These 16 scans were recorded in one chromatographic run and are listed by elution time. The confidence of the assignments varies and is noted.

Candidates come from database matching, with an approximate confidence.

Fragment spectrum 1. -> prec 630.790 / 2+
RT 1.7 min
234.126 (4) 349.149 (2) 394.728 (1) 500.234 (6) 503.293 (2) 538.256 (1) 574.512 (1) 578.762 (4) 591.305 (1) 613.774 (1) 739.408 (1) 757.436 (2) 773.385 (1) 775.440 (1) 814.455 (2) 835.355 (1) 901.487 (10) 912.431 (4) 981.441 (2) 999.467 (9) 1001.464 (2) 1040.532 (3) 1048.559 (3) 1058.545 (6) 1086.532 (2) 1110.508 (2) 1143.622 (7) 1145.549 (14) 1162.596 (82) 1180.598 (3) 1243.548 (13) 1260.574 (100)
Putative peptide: NFSGGKS[+79.9663]GGNKK
P(correct): 75%
Also possible: nothing close
Peak assignments: 234.126 is a2; 349.149 is b3; 500.234 is y10^2; 503.293 is y5; 757.436 is y8-H3PO4; 814.455 is y9-H3PO4; 901.487 is y10-H3PO4; 912.431 is y9; 981.441 is y10-H2O; 999.467 is y10; 1048.559 is y11-H3PO4; 1260.574 is precursor

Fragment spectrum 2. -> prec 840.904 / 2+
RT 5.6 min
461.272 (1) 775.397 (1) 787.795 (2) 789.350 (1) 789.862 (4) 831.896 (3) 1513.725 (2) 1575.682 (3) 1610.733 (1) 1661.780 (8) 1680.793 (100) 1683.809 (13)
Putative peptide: APGTEGQQHQAN[+0.9840]GEKK
P(correct): 55%
Also possible: nothing close
Peak assignments: 461.272 is y4; 775.397 is y7; 831.896 is precursor-H2O^2; 1680.793 is precursor

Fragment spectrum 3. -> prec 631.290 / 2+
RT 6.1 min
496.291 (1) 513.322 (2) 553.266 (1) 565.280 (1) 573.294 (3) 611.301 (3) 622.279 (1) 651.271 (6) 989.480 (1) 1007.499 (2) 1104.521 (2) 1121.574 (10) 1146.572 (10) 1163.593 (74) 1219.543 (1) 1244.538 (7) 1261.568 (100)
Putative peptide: YSREDS[+79.9663]IRR
P(correct): 85%
Also possible: nothing close
Molecular formula: C48H81N18O20P
Bond coverage: 1 of 8
Residues whose order the peaks leave open: Y1-D5, S6-R9
Peak assignments: 513.322 is y4-H3PO4; 611.301 is y4; 622.279 is precursor-H2O^2; 651.271 is b5; 989.480 is b8-H3PO4; 1261.568 is precursor

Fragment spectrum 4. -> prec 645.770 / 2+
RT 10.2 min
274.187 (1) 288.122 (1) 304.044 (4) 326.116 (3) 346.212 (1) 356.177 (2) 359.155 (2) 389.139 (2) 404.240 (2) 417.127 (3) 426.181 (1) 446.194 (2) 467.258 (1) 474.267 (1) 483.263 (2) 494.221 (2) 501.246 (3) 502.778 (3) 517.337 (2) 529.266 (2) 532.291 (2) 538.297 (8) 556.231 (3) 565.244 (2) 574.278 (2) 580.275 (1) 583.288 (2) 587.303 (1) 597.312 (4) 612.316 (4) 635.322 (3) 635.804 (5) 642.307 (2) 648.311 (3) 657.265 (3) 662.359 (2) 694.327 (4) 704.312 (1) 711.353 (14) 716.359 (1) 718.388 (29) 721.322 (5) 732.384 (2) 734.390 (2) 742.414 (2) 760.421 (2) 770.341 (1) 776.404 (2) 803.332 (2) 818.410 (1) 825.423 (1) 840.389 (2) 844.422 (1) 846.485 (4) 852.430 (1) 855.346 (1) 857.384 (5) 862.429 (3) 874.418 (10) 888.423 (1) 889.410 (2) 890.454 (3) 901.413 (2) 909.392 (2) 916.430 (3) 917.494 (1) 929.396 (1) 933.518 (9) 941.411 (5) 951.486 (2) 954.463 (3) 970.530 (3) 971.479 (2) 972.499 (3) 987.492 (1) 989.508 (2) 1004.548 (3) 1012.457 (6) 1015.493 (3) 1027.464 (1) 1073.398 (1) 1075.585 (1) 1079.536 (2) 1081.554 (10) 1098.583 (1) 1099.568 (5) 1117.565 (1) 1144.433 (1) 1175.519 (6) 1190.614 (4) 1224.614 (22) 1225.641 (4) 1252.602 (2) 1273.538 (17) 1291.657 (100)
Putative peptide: C[+39.9949]C[+57.0215]LYNNHQAK
P(correct): 40%
Also possible: nothing close
Peak assignments: 304.044 is b2; 346.212 is y3; 356.177 is y6^2; 417.127 is b3; 483.263 is y4; 574.278 is y9^2; 580.275 is y5-NH3; 597.312 is y5; 694.327 is y6-NH3; 711.353 is y6; 857.384 is y7-NH3; 874.418 is y7; 987.492 is y8; 1073.398 is b8; 1144.433 is b9

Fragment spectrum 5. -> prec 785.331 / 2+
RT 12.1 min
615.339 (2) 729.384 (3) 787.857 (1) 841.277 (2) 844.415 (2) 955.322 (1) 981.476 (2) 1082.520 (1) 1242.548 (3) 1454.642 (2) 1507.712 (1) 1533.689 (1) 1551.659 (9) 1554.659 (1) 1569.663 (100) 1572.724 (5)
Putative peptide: [+27.9949]-SPDC[+57.0215]THDNPLETR
P(correct): 35%
Also possible: nothing close
Peak assignments: 615.339 is y5; 729.384 is y6; 841.277 is b7; 844.415 is y7; 955.322 is b8; 981.476 is y8; 1082.520 is y9; 1242.548 is y10; 1454.642 is y12; 1569.663 is precursor

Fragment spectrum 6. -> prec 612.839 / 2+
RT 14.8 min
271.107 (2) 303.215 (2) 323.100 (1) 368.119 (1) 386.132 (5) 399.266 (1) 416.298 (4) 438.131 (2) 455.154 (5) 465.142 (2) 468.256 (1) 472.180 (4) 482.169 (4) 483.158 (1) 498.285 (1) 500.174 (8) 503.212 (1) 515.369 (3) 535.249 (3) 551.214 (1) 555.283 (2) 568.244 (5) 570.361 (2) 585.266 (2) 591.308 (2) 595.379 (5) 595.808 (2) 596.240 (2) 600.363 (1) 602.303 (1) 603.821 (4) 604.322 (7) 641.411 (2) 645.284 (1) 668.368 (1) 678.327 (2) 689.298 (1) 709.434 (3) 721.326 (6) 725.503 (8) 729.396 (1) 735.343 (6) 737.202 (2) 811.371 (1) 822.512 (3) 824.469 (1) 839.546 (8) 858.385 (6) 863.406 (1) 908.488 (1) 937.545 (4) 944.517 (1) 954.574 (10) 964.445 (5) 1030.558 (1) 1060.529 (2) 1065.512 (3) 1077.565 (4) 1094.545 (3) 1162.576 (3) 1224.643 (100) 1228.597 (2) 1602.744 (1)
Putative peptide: [+27.9949]-GGQDNIPVLKR
P(correct): 80%
Also possible: nothing close
Peak assignments: 271.107 is b3; 303.215 is y2; 368.119 is b4-H2O; 386.132 is b4; 416.298 is y3; 472.180 is a5; 500.174 is b5; 515.369 is y4; 604.322 is precursor-NH3^2; 725.503 is y6; 839.546 is y7; 937.545 is y8-NH3; 954.574 is y8

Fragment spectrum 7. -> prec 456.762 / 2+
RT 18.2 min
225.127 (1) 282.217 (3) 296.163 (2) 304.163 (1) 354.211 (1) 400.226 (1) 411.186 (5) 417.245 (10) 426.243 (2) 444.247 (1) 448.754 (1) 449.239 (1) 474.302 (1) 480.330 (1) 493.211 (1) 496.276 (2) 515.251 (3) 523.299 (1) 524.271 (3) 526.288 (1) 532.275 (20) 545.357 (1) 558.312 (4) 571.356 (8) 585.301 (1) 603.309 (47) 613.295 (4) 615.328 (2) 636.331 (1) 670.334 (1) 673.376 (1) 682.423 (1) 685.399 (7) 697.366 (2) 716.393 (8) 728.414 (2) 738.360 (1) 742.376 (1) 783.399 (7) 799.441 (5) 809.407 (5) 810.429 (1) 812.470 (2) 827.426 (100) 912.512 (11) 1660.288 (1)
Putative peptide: LT[-18.0106]LADIER
P(correct): 90%
Also possible: nothing close
Molecular formula: C40H69N11O13
Bond coverage: 6 of 7
Residues whose order the peaks leave open: E7-R8
Peak assignments: 282.217 is a3; 304.163 is y2; 400.226 is y7^2; 417.245 is y3; 496.276 is b5; 515.251 is y4-NH3; 532.275 is y4; 585.301 is y5-H2O; 603.309 is y5; 716.393 is y6; 799.441 is y7; 912.512 is precursor

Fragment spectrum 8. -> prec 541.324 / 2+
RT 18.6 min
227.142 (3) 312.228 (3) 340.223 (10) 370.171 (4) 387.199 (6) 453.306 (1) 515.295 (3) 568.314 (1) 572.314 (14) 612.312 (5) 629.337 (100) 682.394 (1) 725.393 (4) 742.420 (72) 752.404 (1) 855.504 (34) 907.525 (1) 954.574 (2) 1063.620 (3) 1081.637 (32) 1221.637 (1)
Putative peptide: [+27.9949]-VVLIGGKPDR
P(correct): 90%
Also possible: nothing close
Molecular formula: C48H84N14O14
Bond coverage: 8 of 9
Residues whose order the peaks leave open: P8-D9
Peak assignments: 227.142 is b2; 312.228 is a3; 340.223 is b3; 370.171 is y3-NH3; 387.199 is y3; 453.306 is b4; 515.295 is y4; 572.314 is y5; 612.312 is y6-NH3; 629.337 is y6; 725.393 is y7-NH3; 742.420 is y7; 855.504 is y8; 907.525 is b9; 954.574 is y9; 1081.637 is precursor

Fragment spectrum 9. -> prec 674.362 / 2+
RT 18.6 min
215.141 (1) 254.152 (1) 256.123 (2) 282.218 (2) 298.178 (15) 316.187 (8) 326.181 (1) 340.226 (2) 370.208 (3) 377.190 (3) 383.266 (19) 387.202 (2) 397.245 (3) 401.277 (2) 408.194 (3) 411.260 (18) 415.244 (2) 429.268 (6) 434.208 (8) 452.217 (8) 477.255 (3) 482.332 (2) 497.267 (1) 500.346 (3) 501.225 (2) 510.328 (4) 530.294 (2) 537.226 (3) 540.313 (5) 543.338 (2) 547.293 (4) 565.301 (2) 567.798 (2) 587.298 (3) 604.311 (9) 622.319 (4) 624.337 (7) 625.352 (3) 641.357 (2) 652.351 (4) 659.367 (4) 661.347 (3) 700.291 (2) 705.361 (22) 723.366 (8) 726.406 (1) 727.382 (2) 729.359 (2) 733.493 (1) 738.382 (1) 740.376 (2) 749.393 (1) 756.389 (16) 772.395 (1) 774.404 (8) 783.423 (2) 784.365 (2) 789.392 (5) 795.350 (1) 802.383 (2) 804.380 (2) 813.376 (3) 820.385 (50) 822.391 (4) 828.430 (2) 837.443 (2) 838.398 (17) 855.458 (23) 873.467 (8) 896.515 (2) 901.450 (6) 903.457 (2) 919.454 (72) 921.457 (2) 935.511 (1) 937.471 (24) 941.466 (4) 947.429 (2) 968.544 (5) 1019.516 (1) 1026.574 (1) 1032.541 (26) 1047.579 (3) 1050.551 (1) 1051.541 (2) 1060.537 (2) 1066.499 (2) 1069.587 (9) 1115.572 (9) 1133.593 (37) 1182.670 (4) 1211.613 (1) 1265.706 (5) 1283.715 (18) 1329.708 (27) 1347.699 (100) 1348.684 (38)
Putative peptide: TLTIVD[-18.0106]TGIGM[+15.9949]TK
P(correct): 45%
Also possible: TLTIVDT[-18.0106]GIGM[+15.9949]TK 35%; TLTIVDTGIGM[+15.9949]T[-18.0106]K 5%
Peak assignments (first sequence): 215.141 is b2; 298.178 is b3-H2O; 316.187 is b3; 377.190 is y3-H2O; 401.277 is a4; 411.260 is b4-H2O; 429.268 is b4; 434.208 is y4-H2O; 452.217 is y4; 510.328 is b5-H2O; 547.293 is y5-H2O; 565.301 is y5; 604.311 is y6-H2O; 622.319 is y6; 625.352 is b6; 659.367 is y7-CH4SO; 705.361 is y7-H2O; 723.366 is y7; 726.406 is b7; 756.389 is y8-CH4SO; 783.423 is b8; 802.383 is y8-H2O; 820.385 is y8; 855.458 is y9-CH4SO; 896.515 is b9; 901.450 is y9-H2O; 919.454 is y9; 935.511 is b10-H2O; 968.544 is y10-CH4SO; 1032.541 is y10; 1069.587 is y11-CH4SO; 1115.572 is y11-H2O; 1133.593 is y11; 1182.670 is y12-CH4SO

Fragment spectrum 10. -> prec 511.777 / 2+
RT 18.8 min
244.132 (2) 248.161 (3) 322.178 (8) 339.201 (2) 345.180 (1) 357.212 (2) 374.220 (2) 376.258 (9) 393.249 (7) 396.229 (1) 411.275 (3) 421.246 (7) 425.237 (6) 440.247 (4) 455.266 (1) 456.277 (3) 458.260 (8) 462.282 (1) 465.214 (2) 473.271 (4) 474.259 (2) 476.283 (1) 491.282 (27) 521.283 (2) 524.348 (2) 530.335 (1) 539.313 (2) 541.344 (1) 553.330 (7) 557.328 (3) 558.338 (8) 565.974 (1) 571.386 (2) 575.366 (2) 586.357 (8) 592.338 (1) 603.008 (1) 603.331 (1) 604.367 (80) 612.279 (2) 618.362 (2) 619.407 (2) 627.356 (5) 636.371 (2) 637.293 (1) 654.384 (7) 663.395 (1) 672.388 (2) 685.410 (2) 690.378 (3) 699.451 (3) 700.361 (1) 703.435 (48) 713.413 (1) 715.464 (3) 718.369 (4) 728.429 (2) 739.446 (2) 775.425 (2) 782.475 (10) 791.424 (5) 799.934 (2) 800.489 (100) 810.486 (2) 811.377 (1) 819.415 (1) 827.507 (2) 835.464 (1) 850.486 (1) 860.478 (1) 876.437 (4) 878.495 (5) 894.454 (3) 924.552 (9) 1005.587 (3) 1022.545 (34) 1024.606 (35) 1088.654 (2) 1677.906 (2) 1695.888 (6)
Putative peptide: unassigned

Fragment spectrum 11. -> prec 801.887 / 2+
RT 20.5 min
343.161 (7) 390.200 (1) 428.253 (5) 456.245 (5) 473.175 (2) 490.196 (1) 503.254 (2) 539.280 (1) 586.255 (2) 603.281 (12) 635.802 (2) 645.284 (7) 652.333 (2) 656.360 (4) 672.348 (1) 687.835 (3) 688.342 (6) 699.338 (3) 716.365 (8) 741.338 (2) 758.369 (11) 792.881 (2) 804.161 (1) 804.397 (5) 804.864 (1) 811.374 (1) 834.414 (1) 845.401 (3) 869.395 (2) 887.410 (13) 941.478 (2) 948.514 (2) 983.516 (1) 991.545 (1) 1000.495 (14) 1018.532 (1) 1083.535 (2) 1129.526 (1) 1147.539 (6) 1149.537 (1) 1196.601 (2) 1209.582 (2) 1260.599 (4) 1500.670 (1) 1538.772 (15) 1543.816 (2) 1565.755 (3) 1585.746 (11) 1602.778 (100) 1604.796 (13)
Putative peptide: LDNLM[+15.9949]LELD[-18.0106]GTENK
P(correct): 45%
Also possible: LDNLM[+15.9949]LELDGT[-18.0106]ENK 40%
Peak assignments (first sequence): 343.161 is b3; 390.200 is y3; 428.253 is a4; 456.245 is b4; 490.196 is internal DNLM[+15.9949]; 503.254 is internal LM[+15.9949]LE; 539.280 is b5-CH4SO; 586.255 is b5-NH3; 603.281 is b5; 645.284 is y6; 687.835 is y12^2; 699.338 is b6-NH3; 716.365 is b6; 741.338 is y7-NH3; 758.369 is y7; 792.881 is precursor-H2O^2; 845.401 is b7; 869.395 is y8-H2O; 887.410 is y8; 1000.495 is y9; 1083.535 is y10-CH4SO; 1129.526 is y10-H2O; 1147.539 is y10; 1602.778 is precursor

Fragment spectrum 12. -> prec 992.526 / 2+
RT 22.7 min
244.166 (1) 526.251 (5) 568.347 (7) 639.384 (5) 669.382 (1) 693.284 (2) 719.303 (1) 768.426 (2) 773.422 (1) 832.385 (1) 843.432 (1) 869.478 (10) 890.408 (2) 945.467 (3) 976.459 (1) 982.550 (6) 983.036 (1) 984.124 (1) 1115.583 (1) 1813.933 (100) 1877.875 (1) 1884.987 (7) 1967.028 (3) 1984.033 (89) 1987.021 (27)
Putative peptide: VAPEEHPT[+27.9949]LLTEAPLNPK
P(correct): 75%
Also possible: [+27.9949]-VAPEEHPTLLTEAPLNPK 10%
Peak assignments (first sequence): 244.166 is y2; 526.251 is b5; 568.347 is y5; 639.384 is y6; 719.303 is internal PEEHPT[+27.9949]; 768.426 is y7; 869.478 is y8; 982.550 is y9; 1115.583 is b10; 1813.933 is y16; 1884.987 is y17; 1984.033 is precursor

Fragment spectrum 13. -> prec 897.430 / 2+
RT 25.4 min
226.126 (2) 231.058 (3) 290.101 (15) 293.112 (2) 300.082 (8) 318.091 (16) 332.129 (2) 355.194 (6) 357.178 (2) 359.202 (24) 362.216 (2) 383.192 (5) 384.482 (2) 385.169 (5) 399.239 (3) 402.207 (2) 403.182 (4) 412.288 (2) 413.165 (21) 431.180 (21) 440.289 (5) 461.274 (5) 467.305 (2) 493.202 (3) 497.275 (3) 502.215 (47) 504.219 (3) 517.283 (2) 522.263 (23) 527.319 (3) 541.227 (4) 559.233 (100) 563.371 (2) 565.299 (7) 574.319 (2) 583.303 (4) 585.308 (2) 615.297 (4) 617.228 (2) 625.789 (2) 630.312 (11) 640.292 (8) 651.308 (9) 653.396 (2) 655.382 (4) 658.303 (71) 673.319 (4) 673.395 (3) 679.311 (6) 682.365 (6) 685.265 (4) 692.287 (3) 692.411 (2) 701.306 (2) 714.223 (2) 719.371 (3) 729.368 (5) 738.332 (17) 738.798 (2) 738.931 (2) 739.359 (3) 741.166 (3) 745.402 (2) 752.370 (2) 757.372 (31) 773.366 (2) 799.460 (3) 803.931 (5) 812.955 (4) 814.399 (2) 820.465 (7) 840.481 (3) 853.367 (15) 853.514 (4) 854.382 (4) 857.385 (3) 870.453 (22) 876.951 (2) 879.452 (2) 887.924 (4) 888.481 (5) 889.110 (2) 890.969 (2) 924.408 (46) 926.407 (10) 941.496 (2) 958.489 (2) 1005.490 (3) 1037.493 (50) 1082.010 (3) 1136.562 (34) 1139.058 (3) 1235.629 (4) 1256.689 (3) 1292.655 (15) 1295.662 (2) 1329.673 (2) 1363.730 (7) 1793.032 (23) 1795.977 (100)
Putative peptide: [+27.9949]-SDSLAGVVIADSEYPSR
P(correct): 90%
Also possible: nothing close
Molecular formula: C76H120N20O30
Bond coverage: 13 of 16
Residues whose order the peaks leave open: S1-D2, P15-R17
Peak assignments: 231.058 is b2; 290.101 is a3; 293.112 is internal EY; 300.082 is b3-H2O; 318.091 is b3; 359.202 is y3; 403.182 is a4; 413.165 is b4-H2O; 431.180 is b4; 502.215 is b5; 522.263 is y4; 541.227 is b6-H2O; 559.233 is b6; 630.312 is a7; 640.292 is b7-H2O; 651.308 is y5; 658.303 is b7; 738.332 is y6; 739.359 is b8-H2O; 757.372 is b8; 853.367 is y7; 870.453 is b9; 924.408 is y8; 941.496 is b10; 1037.493 is y9; 1136.562 is y10; 1235.629 is y11; 1292.655 is y12

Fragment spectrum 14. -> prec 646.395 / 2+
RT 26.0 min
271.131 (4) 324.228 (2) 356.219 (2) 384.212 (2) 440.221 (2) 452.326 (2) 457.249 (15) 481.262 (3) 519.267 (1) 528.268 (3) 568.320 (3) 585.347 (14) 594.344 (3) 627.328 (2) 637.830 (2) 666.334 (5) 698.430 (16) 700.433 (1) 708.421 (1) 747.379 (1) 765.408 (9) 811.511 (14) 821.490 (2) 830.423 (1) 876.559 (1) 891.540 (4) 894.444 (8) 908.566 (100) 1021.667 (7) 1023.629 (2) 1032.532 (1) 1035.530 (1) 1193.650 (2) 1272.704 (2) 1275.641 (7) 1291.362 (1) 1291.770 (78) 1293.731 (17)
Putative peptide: [+27.9949]-ELLPLIKPQGR
P(correct): 80%
Also possible: nothing close
Peak assignments: 271.131 is b2; 324.228 is internal LLP; 356.219 is a3; 384.212 is b3; 440.221 is y4-NH3; 457.249 is y4; 481.262 is b4; 568.320 is y5-NH3; 585.347 is y5; 594.344 is b5; 698.430 is y6; 811.511 is y7; 891.540 is y8-NH3; 908.566 is y8; 1021.667 is y9; 1291.770 is precursor

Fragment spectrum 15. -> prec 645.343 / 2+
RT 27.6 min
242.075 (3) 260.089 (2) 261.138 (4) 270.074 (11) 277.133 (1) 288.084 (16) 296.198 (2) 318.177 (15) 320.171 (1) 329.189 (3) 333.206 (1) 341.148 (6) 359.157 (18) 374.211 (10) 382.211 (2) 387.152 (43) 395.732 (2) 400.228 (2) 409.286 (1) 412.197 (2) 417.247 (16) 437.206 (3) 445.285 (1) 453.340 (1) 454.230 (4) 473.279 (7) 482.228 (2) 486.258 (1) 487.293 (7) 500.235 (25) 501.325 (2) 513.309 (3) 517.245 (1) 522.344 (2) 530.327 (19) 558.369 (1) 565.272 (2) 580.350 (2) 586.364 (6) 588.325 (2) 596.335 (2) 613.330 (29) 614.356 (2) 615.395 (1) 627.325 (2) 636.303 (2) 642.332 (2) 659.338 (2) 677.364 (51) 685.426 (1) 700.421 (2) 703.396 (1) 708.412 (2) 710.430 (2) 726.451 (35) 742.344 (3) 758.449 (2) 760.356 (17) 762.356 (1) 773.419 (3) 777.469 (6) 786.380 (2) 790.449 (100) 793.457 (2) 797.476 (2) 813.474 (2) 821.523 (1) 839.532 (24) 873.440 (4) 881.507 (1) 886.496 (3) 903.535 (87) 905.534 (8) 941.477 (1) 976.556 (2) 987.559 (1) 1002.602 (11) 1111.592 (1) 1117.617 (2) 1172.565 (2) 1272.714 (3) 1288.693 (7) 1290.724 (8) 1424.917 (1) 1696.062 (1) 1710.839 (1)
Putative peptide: [+27.9949]-GSDVIIM[+15.9949]LVGNK
P(correct): 85%
Also possible: nothing close
Molecular formula: C55H96N14O19S
Bond coverage: 8 of 11
Residues whose order the peaks leave open: G1-S2, G10-K12
Peak assignments: 260.089 is a3; 270.074 is b3-H2O; 288.084 is b3; 318.177 is y3; 359.157 is a4; 374.211 is internal IIM[+15.9949]; 387.152 is b4; 395.732 is y7^2; 417.247 is y4; 473.279 is internal VIIM[+15.9949]; 482.228 is b5-H2O; 487.293 is internal IIM[+15.9949]L; 500.235 is b5; 513.309 is y5-NH3; 530.327 is y5; 677.364 is y6; 726.451 is y7-CH4SO; 742.344 is b7-H2O; 760.356 is b7; 773.419 is y7-NH3; 790.449 is y7; 839.532 is y8-CH4SO; 873.440 is b8; 903.535 is y8; 1002.602 is y9; 1117.617 is y10

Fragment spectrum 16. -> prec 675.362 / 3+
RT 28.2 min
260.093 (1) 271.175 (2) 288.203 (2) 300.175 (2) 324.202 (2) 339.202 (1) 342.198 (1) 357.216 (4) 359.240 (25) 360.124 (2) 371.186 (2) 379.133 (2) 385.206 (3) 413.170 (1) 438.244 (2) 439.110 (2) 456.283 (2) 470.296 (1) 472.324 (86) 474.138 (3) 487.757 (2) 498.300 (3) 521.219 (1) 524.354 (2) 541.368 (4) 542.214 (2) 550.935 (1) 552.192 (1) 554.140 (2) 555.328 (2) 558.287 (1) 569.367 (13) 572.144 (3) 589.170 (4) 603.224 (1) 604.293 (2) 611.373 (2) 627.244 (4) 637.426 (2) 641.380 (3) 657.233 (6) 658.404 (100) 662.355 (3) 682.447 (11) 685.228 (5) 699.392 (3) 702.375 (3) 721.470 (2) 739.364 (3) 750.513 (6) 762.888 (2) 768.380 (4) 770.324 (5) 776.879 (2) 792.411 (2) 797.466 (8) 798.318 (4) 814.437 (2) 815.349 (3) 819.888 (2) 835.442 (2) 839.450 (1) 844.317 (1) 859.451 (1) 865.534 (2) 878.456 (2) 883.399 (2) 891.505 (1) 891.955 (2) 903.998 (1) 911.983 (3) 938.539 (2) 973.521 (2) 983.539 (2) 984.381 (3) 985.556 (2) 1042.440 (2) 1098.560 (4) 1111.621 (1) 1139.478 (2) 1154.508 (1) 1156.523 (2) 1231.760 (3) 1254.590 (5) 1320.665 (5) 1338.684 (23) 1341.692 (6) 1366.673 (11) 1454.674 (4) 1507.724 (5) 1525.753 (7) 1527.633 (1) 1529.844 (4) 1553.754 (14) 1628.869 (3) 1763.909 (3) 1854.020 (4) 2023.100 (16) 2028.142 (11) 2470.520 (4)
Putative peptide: VKEVLLDEDD[-18.0106]DLWIALR
P(correct): 35%
Also possible: VKEVLLDEDDD[-18.0106]LWIALR 35%; VKEVLLDED[-18.0106]DDLWIALR 15%
Peak assignments (first sequence): 271.175 is y2-NH3; 288.203 is y2; 339.202 is b3-H2O; 357.216 is b3; 359.240 is y3; 456.283 is b4; 470.296 is internal KEVL; 472.324 is y4; 541.368 is a5; 569.367 is b5; 641.380 is y5-NH3; 658.404 is y5; 682.447 is b6; 776.879 is b13^2; 797.466 is b7; 983.539 is y8; 1098.560 is y9; 1338.684 is a12; 1366.673 is b12

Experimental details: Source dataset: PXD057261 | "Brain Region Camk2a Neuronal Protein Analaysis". Sample organism: Mus musculus. Camk2a+ excitatory neurons in mice were labelled in vivo with a cell-type-specific BONCAT tool (mutant PheRS expressed under Camk2a-Cre), brain regions were dissected, and labelled nascent proteins were enriched and analysed by LC-MS. These runs compare cortex from a BONCAT transgenic mouse with a wild-type background control to identify labelled neuronal proteins. Conditions of this sample: extract: BONCAT-labelled protein enrichment (DBCO beads). Enzyme: trypsin. Instrument | timsTOF Pro.